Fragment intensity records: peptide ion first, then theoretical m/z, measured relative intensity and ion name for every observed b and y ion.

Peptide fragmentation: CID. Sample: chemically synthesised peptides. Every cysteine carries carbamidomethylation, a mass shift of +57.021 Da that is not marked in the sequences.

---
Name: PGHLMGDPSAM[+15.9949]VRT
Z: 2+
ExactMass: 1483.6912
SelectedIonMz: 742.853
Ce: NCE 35
mzs: [276.167, 292.140, 375.235, 389.200, 403.187, 405.224, 475.224, 482.221, 522.270, 536.265, 593.286, 593.308, 597.286, 605.273, 665.816, 680.340, 683.324, 694.326, 708.313, 777.392, 805.366, 892.398, 892.419, 949.441, 963.435, 1080.481, 1110.471, 1193.565, 1209.539, 1387.646]
intensities: [2, 9, 2, 1, 1, 17, 1, 1, 3, 24, 9, 9, 3, 16, 38, 3, 13, 5, 79, 100, 1, 9, 9, 32, 3, 28, 2, 11, 3, 1]
ann: ["y2", "b3", "y3", "y7++", "b8++", "b4", "y9++", "b10++", "y4", "b5", "b6", "y5", "y11++", "b12++", "y12++", "y6", "b13++", "y13++", "b7", "y7", "b8", "b9", "y8", "y9", "b10", "y10", "b11", "y11", "b12", "y13"]

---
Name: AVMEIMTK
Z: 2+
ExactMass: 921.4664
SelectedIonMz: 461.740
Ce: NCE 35
mzs: [147.113, 171.113, 248.160, 302.153, 311.167, 376.688, 379.201, 426.222, 431.196, 492.285, 544.280, 621.328, 675.320, 752.368, 776.368, 851.437]
intensities: [1, 18, 3, 3, 1, 22, 3, 3, 3, 4, 3, 14, 5, 100, 3, 1]
ann: ["y1", "b2", "y2", "b3", "y5++", "y6++", "y3", "y7++", "b4", "y4", "b5", "y5", "b6", "y6", "b7", "y7"]

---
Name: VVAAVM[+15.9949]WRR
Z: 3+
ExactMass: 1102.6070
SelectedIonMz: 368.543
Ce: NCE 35
mzs: [166.114, 175.119, 199.144, 270.181, 331.220, 332.671, 341.218, 382.205, 417.724, 440.287, 453.242, 465.255, 502.777, 517.299, 587.322, 773.401]
intensities: [1, 1, 11, 1, 1, 1, 1, 1, 3, 1, 100, 1, 6, 1, 1, 1]
ann: ["y2++", "y1", "b2", "b3", "y2", "y4++", "b4", "y5++", "y6++", "b5", "y7++", "b8++", "y8++", "y3", "b6", "b7"]

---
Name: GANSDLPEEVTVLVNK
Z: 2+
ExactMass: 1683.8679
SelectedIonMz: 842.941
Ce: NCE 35
mzs: [243.109, 261.156, 330.141, 360.224, 445.168, 451.271, 473.308, 558.252, 564.319, 572.377, 620.861, 655.305, 673.424, 678.374, 721.891, 772.493, 778.912, 784.347, 814.430, 901.535, 913.390, 1012.458, 1030.578, 1113.506, 1127.631, 1212.574, 1240.715, 1325.658, 1355.742, 1424.727, 1442.774, 1538.770, 1556.817]
intensities: [1, 3, 1, 4, 3, 1, 17, 20, 1, 4, 1, 1, 11, 1, 1, 3, 3, 1, 1, 2, 1, 6, 2, 3, 100, 14, 17, 7, 5, 10, 2, 2, 1]
ann: ["b3", "y2", "b4", "y3", "b5", "y8++", "y4", "b6", "y10++", "y5", "y11++", "b7", "y6", "y12++", "y13++", "y7", "y14++", "b8", "y15++", "y8", "b9", "b10", "y9", "b11", "y10", "b12", "y11", "b13", "y12", "b14", "y13", "b15", "y14"]

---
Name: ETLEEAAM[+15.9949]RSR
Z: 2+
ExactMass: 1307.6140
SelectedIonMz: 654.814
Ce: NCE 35
mzs: [231.098, 262.151, 318.666, 344.182, 354.185, 418.706, 473.224, 483.227, 524.242, 539.769, 565.287, 567.758, 590.293, 602.267, 636.325, 673.304, 707.362, 744.341, 836.404, 891.376, 965.447, 1047.478, 1078.531, 1134.510, 1179.579]
intensities: [2, 14, 1, 5, 28, 55, 6, 4, 3, 13, 4, 2, 100, 13, 12, 5, 15, 4, 2, 1, 3, 5, 1, 10, 1]
ann: ["b2", "y2", "y5++", "b3", "y6++", "y7++", "b4", "y8++", "b9++", "y9++", "y4", "b10++", "y10++", "b5", "y5", "b6", "y6", "b7", "y7", "b8", "y8", "b9", "y9", "b10", "y10"]